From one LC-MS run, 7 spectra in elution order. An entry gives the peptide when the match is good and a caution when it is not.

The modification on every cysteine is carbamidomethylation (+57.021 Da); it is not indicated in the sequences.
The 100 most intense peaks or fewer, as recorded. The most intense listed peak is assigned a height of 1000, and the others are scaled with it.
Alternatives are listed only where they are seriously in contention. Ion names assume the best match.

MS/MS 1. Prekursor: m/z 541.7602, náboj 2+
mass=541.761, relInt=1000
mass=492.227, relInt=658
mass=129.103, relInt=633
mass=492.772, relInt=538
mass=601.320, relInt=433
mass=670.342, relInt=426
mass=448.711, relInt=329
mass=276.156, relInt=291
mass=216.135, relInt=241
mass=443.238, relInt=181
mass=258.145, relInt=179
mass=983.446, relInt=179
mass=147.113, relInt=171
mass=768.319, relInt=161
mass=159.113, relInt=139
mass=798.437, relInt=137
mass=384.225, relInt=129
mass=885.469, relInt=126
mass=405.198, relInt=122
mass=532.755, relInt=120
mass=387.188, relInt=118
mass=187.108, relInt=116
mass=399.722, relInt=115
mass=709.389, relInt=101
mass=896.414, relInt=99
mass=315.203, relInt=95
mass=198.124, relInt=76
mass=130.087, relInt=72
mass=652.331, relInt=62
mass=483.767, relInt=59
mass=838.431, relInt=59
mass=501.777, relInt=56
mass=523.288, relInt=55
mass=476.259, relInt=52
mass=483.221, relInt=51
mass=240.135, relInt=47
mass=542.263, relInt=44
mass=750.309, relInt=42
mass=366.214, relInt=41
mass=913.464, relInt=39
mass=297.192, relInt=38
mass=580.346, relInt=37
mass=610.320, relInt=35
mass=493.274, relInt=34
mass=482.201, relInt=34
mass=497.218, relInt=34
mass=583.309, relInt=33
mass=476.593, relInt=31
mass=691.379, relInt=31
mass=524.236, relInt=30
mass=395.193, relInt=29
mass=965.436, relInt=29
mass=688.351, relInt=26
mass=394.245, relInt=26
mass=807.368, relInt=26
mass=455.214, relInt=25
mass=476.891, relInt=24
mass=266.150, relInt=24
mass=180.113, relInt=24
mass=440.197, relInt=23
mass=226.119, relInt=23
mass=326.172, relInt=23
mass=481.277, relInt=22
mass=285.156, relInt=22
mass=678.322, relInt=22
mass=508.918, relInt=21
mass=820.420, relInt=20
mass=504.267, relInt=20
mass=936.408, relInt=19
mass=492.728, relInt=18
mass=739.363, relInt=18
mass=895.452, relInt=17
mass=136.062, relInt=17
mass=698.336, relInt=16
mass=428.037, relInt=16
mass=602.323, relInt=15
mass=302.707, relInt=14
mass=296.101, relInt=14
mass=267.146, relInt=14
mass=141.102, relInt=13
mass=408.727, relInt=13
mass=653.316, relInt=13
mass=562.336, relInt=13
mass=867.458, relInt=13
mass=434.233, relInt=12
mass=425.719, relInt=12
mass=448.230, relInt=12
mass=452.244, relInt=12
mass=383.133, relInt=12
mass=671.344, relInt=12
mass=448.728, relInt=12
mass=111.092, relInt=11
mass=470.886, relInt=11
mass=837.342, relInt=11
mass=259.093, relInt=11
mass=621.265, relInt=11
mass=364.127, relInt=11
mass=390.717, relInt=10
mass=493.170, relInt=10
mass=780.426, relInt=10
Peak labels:
541.76 prec^2
129.10 y1-H2O
492.77 prec-H3PO4^2
670.34 y6-H3PO4
216.14 b2
147.11 y1
768.32 y6
532.76 prec-H2O^2
315.20 b3
198.12 b2-H2O
130.09 y1-NH3
838.43 b8-H3PO4
523.29 b5-H2O
542.26 prec^2 M+1
750.31 y6-H2O
297.19 b3-H2O
610.32 b6-H3PO4
493.27 prec-H3PO4^2 M+1
326.17 internal VEP
936.41 b8
739.36 b7-H3PO4
671.34 y6-H3PO4 M+1
837.34 b7
621.27 y5-H2O
493.17 internal VEPS[+79.9663]
Leading candidate: KSVEPS[+79.9663]EVK
Reliability: strong, 95%
Monoisotopic mass: 1081.5057 Da; Precursor mass error: +0.2 ppm; Species: Homo sapiens; Observed mass: 1081.506 Da

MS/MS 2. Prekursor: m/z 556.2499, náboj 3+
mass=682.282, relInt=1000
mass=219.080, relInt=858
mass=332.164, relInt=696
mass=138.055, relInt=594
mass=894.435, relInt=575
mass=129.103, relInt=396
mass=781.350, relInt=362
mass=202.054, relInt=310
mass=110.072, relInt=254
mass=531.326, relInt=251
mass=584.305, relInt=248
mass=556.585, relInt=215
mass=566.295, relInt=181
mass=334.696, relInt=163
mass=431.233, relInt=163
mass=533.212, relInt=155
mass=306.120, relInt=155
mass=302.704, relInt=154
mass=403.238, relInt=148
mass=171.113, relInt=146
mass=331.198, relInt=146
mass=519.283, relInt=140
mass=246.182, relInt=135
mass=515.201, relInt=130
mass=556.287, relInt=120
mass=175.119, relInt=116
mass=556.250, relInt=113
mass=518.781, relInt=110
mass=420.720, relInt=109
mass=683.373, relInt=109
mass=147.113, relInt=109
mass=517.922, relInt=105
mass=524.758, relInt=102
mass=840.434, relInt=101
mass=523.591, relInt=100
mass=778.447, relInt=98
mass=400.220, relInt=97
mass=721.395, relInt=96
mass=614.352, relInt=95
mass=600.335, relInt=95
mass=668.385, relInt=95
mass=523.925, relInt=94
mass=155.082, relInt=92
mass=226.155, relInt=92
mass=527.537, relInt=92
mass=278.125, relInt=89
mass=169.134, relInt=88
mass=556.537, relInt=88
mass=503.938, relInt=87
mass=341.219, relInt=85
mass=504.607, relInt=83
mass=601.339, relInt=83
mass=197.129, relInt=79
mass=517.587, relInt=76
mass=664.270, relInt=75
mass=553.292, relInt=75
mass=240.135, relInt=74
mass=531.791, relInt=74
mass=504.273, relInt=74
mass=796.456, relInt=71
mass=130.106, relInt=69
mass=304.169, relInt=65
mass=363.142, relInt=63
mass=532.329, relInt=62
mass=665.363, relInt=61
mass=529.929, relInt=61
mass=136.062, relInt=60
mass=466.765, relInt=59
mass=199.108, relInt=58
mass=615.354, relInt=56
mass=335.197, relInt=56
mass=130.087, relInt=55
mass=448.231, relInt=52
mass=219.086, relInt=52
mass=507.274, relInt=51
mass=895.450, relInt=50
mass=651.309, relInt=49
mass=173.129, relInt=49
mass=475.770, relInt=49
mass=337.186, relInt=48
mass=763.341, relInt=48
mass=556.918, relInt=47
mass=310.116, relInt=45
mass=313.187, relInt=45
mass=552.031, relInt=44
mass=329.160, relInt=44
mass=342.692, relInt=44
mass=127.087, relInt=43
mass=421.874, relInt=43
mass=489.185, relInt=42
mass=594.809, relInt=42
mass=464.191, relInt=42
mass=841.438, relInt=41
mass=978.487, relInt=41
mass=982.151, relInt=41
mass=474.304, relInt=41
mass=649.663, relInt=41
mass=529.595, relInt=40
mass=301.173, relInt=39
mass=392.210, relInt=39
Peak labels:
110.07 immonium H
531.33 y5
556.59 prec^3 M+1
334.70 y6^2
533.21 b6-H3PO4
306.12 b3
519.28 y10^2 M+1
175.12 y1
556.25 prec^3
518.78 y10^2
420.72 y8^2
840.43 y8
523.59 prec-H3PO4^3
668.39 y6
523.93 prec-H3PO4^3 M+1
278.13 a3
553.29 y11-H3PO4^2
363.14 b4
532.33 y5 M+1
335.20 y6^2 M+1
556.92 prec^3 M+2
464.19 b5
841.44 y8 M+1
474.30 y4
392.21 y7^2
Leading candidate: [-17.0265]-QGHGTS[+79.9663]PVGDHGSLVR
Reliability: very strong, 99%
Monoisotopic mass: 1665.7260 Da; Precursor mass error: +1.1 ppm; Species: Homo sapiens; Observed mass: 1665.728 Da

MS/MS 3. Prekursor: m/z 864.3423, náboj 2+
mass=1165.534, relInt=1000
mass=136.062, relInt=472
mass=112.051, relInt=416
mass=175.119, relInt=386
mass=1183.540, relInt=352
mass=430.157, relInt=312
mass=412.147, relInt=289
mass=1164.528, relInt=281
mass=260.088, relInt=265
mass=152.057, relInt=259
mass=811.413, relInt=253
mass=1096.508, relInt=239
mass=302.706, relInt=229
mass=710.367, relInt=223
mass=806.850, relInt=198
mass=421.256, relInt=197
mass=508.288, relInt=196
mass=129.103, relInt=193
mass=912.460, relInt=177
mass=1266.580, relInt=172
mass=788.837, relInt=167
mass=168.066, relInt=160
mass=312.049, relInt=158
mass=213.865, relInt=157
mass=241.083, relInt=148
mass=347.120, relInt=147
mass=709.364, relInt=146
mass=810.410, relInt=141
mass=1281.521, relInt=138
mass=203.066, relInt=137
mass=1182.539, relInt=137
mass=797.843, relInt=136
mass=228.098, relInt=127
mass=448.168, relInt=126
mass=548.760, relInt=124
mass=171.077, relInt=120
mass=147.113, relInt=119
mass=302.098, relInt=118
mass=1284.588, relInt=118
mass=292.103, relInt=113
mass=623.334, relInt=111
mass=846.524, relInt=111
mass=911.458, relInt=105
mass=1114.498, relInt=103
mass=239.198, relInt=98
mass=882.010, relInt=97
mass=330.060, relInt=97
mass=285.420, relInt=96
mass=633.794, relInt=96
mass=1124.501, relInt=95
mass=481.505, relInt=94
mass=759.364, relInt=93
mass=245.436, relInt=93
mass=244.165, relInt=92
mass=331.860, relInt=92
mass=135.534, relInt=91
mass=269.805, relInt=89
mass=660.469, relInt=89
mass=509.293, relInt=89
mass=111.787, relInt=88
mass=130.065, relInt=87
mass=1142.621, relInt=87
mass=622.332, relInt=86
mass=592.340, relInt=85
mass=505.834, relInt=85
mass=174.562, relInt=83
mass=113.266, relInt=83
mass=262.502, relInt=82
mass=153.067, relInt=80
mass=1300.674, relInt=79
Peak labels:
175.12 y1
430.16 b5-H2O
260.09 b3
421.26 y3
508.29 y4
347.12 b4
709.36 y6
810.41 y7
203.07 b2
1182.54 y11-H3PO4
448.17 b5
911.46 y8
509.29 y4 M+1
622.33 y5
Leading candidate: SDGSTSS[+79.9663]DTTSNSFVR
Reliability: weak, 55%
Runners-up: SDGSTS[+79.9663]SDTTSNSFVR (weak, 45%)
Observed mass: 1726.670 Da

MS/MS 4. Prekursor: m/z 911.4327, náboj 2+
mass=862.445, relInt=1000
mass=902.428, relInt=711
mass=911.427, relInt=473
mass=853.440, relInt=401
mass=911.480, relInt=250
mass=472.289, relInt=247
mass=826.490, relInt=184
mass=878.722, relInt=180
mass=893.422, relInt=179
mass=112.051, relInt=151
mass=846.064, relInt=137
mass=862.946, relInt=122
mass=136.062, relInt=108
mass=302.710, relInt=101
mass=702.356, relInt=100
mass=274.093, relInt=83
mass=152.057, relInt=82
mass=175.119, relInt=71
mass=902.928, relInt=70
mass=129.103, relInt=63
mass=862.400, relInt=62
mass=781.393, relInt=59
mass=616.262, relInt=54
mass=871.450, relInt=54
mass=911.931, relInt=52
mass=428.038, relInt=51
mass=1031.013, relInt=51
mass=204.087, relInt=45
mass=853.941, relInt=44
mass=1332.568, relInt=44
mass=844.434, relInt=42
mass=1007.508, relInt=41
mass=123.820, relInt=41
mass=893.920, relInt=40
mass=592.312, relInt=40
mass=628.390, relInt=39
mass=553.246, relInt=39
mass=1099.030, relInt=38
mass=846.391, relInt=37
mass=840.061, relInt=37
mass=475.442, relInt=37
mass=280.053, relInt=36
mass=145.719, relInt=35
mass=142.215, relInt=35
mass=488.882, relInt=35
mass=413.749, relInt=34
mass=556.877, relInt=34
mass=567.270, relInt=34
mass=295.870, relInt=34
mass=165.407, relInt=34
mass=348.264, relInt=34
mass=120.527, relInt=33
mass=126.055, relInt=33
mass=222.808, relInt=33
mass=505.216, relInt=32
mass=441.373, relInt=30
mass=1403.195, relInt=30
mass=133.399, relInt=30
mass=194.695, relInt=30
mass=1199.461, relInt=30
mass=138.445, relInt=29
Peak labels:
862.45 prec-H3PO4^2
902.43 prec-H2O^2
911.43 prec^2
472.29 y4
826.49 y7
862.95 prec-H3PO4^2 M+1
702.36 y12^2
175.12 y1
902.93 prec-H2O^2 M+1
781.39 y14^2
911.93 prec^2 M+1
1332.57 b12-H2O
1007.51 y8
628.39 y5
Leading candidate: EMGTPLADT[+79.9663]PTRPVTR
Reliability: strong, 90%
Monoisotopic mass: 1820.8492 Da; Precursor mass error: +0.9 ppm; Species: Homo sapiens; Observed mass: 1820.851 Da

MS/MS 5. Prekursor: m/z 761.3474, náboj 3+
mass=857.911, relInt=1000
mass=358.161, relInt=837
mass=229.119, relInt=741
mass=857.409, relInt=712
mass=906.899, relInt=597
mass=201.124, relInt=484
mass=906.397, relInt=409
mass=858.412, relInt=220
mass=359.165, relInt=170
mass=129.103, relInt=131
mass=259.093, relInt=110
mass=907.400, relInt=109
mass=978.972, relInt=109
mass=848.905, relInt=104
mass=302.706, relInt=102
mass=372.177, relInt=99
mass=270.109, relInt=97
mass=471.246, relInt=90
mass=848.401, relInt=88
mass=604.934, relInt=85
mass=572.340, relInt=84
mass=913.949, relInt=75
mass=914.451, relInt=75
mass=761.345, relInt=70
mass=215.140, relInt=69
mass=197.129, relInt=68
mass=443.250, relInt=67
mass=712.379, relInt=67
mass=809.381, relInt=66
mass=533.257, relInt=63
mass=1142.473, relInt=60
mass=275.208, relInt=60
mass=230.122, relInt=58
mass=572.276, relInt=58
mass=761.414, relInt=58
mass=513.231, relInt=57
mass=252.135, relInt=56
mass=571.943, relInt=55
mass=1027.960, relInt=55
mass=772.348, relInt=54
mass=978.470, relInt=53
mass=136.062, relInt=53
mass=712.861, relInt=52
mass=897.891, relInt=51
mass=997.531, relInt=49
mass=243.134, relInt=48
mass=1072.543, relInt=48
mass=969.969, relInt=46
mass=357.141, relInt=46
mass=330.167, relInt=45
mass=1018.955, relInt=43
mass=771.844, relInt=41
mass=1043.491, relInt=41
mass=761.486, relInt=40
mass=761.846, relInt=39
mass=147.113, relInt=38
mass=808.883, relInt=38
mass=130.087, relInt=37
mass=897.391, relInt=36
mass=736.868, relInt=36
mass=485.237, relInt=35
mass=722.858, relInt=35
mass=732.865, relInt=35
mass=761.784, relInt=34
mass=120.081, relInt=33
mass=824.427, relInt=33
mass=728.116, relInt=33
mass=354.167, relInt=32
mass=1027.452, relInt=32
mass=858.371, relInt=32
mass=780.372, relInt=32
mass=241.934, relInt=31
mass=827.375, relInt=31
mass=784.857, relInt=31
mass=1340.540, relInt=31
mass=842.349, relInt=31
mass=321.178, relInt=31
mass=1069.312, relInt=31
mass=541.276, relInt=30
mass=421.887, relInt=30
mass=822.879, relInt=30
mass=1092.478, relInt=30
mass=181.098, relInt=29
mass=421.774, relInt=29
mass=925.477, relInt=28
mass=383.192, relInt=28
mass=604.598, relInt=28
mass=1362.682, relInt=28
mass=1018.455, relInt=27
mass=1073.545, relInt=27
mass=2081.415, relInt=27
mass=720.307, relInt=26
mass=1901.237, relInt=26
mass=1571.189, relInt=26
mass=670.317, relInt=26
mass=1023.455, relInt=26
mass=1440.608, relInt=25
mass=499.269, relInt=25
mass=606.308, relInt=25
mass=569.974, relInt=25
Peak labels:
857.91 y16-H3PO4^2 M+1
358.16 b3
229.12 b2
857.41 y16-H3PO4^2
906.90 y16^2 M+1
201.12 a2
906.40 y16^2
858.41 y16-H3PO4^2 M+2
359.17 b3 M+1
129.10 y1-H2O
259.09 internal EE
907.40 y16^2 M+2
978.97 y18-H3PO4^2 M+1
372.18 internal EEL
270.11 internal PGD
471.25 b4
572.34 y5-H3PO4
913.95 y17-H3PO4^2
914.45 y17-H3PO4^2 M+1
761.35 prec^3
215.14 internal EL-CO
443.25 a4
809.38 y15-H3PO4^2 M+1
275.21 y2
230.12 b2 M+1
513.23 internal PGDSGV
1027.96 y18^2 M+1
772.35 y13^2 M+1
978.47 y18-H3PO4^2
897.89 y16-NH3^2
243.13 internal EL
1072.54 y9-H3PO4
357.14 internal PGDS
330.17 a3
1018.96 y18-NH3^2
771.84 y13^2
147.11 y1
808.88 y15-H3PO4^2
130.09 y1-NH3
897.39 y16-H2O^2
722.86 y13-H3PO4^2
120.08 immonium F
824.43 y7-H3PO4
354.17 internal EEL-H2O
1027.45 y18^2
780.37 y14-H3PO4^2
827.38 b8
541.28 y4
925.48 y8-H3PO4
383.19 internal LPGD
1018.46 y18-H2O^2
1073.55 y9-H3PO4 M+1
670.32 y5
1023.46 y8
Leading candidate: VEELPGDSGVEFTHDES[+79.9663]VKK
Reliability: very strong, 99%
Monoisotopic mass: 2281.0151 Da; Precursor mass error: +2.3 ppm; Species: Homo sapiens; Observed mass: 2281.020 Da

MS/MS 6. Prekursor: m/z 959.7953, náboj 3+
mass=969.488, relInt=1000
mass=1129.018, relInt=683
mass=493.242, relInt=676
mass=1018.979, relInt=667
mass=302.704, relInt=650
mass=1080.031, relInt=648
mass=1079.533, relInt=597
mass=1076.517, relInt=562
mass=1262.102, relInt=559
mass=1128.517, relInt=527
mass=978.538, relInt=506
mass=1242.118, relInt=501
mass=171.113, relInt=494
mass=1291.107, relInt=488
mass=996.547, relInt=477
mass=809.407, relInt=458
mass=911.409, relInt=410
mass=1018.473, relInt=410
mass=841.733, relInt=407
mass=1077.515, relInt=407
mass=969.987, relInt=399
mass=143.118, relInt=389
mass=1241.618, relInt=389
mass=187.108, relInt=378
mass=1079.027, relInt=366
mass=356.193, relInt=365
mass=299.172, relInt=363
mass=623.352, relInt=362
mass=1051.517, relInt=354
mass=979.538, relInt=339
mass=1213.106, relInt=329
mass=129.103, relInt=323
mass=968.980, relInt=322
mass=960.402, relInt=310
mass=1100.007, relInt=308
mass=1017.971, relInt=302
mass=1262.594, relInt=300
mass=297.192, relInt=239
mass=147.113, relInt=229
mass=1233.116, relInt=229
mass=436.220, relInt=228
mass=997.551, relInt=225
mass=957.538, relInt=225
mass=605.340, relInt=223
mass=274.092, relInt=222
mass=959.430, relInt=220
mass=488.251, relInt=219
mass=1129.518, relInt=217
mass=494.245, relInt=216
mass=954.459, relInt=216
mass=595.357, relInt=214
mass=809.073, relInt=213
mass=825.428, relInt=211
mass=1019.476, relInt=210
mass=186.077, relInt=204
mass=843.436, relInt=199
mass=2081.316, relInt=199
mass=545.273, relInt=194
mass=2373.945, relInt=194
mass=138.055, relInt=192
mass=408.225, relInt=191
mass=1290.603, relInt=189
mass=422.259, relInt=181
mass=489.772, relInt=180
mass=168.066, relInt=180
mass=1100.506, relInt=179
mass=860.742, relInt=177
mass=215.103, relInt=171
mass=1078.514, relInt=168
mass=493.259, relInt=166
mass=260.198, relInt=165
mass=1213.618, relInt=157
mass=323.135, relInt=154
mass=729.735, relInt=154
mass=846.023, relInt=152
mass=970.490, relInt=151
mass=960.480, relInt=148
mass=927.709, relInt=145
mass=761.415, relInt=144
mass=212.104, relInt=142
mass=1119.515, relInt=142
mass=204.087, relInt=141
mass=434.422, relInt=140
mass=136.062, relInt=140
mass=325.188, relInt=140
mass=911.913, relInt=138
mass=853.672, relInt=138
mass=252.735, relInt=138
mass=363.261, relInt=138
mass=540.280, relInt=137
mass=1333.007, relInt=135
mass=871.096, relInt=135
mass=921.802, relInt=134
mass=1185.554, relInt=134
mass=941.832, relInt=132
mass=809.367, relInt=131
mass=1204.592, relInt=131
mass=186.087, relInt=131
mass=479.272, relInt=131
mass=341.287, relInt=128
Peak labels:
493.24 b6-NH3
1018.98 y19^2 M+2
1080.03 y21-H3PO4^2 M+2
1079.53 y21-H3PO4^2 M+1
1076.52 y10
978.54 y10-H3PO4
171.11 b2
1018.47 y19^2 M+1
1077.52 y10 M+1
143.12 a2
1079.03 y21-H3PO4^2
356.19 b4
299.17 b3
623.35 b7
979.54 y10-H3PO4 M+1
129.10 y1-H2O
968.98 y19-H3PO4^2
1017.97 y19^2
147.11 y1
436.22 b5-NH3
605.34 b7-H2O
488.25 internal PGLGY
494.25 b6-NH3 M+1
595.36 a7
825.43 b9-H2O
1019.48 y19^2 M+3
843.44 b9
489.77 y10-H3PO4^2
1078.51 y10 M+2
260.20 y2
212.10 internal GPG
325.19 internal GPGL
540.28 y4
Leading candidate: GLQGPGLGYPTSSTEDLQPGHSSAS[+79.9663]LIK
Reliability: moderate, 75%
Runners-up: GLQGPGLGYPTSSTEDLQPGHSS[+79.9663]ASLIK (very weak, 10%); GLQGPGLGYPTSSTEDLQPGHS[+79.9663]SASLIK (very weak, 5%)
Species: Homo sapiens; Observed mass: 2876.364 Da

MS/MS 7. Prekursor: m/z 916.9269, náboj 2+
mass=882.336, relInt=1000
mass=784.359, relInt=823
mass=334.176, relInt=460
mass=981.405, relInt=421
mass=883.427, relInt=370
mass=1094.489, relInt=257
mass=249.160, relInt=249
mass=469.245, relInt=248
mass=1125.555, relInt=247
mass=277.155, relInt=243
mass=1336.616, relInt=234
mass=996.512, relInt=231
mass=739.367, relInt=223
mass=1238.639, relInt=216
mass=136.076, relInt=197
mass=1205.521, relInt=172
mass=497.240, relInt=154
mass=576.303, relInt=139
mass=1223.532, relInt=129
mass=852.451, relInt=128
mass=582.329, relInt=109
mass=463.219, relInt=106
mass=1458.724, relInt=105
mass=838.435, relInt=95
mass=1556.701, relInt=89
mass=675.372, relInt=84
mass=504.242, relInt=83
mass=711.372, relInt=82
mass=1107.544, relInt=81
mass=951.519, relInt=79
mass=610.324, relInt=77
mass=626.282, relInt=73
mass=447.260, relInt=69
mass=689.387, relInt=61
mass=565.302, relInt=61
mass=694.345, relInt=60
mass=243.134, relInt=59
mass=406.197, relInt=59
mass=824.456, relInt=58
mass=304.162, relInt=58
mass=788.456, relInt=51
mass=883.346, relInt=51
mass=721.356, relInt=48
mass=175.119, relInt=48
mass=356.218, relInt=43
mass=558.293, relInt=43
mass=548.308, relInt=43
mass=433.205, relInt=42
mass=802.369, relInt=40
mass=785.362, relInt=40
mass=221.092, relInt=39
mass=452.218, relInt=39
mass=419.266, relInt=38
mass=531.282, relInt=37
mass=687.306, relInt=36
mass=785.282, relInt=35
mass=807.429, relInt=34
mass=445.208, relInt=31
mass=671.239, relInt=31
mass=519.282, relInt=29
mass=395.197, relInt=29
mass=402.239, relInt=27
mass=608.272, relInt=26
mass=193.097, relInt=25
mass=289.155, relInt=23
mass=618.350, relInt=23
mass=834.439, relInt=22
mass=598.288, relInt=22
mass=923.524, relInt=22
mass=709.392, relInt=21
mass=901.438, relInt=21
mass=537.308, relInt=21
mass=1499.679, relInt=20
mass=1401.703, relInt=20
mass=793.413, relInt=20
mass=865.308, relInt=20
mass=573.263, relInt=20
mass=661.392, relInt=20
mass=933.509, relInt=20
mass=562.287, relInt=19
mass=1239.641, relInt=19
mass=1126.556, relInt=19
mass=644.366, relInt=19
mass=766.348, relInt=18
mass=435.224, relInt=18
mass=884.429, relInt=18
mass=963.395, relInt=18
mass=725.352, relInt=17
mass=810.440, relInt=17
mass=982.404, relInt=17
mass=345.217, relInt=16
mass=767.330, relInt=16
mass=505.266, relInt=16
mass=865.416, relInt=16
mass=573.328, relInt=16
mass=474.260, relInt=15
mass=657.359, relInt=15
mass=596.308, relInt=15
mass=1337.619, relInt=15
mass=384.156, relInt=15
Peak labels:
334.18 b3
249.16 a2
277.16 b2
136.08 immonium Y
1458.72 y13-H3PO4
1556.70 y13
175.12 y1
1499.68 y12
1401.70 y12-H3PO4
Leading candidate: IYGVCGS[+79.9663]FSSFFIIR
Reliability: very weak, 30%
Runners-up: IYGVCGSFS[+79.9663]SFFIIR (very weak, 15%); IYGVCGSFSS[+79.9663]FFIIR (very weak, 10%); anything else (weak, 45%)
Observed mass: 1831.839 Da

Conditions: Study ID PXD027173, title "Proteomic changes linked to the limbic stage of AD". The sample material stems from Homo sapiens. Experimental condition: material: brain tissue, hippocampal formation; clinical group: Alzheimer's disease (Braak stage III-IV); extract: Fe(III)-IMAC phosphopeptide enrichment. The protease used was trypsin. Spectra were recorded on Q Exactive HF using HCD fragmentation.